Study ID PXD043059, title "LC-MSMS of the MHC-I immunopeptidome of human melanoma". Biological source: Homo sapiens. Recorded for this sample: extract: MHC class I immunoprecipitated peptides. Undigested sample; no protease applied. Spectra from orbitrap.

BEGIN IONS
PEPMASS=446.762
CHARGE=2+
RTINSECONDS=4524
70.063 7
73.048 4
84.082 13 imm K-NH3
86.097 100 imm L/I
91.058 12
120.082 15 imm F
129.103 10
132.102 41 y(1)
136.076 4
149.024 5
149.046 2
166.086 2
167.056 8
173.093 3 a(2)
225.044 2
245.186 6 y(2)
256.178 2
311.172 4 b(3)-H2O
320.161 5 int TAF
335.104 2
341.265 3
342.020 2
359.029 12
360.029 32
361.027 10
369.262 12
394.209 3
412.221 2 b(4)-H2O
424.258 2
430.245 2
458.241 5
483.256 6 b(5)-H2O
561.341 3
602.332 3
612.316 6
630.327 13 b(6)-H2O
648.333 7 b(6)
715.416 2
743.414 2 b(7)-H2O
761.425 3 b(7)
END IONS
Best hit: EAKTAFLL
Chance of being right: 60%
Next best: none
Measured neutral mass: 891.509 Da